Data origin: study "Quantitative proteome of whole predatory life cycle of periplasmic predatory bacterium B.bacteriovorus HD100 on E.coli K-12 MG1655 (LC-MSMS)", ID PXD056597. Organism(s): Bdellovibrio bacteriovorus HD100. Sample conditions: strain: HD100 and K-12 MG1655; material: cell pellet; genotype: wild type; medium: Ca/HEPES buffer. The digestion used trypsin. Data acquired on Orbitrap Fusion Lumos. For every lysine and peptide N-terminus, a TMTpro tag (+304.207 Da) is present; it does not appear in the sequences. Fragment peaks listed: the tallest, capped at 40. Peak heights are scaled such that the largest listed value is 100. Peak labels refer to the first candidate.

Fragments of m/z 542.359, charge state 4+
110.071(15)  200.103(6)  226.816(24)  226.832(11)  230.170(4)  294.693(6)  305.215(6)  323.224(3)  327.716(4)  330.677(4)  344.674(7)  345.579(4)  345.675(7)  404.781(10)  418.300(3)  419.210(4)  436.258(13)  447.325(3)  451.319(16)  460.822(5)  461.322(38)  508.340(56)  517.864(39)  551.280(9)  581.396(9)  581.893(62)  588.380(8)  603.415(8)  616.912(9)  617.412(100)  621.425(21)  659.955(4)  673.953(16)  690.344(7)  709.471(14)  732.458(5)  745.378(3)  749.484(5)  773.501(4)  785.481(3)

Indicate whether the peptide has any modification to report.
No, none.

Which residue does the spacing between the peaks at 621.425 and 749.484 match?
Here the gap is 128.059, a match for glutamine (Q) with its residue mass of 128.059.

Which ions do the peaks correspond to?
b(6)²⁺ = 617.412; b(5)²⁺ = 581.893; y(2) = 508.340; b(4)²⁺ = 517.864; b(3)²⁺ = 461.322; y(3) = 621.425; y(1) = 451.319; b(7)²⁺ = 673.953; b(8)²⁺ = 709.471; b(2)²⁺ = 404.781; y(3)-H2O = 603.415; tag ion = 305.215; internal QA = 200.103; y(4)-NH3 = 732.458; y(4) = 749.484; b(9)²⁺ = 773.501

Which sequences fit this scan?
KAILQAIAQIGK
Probability correct: 99%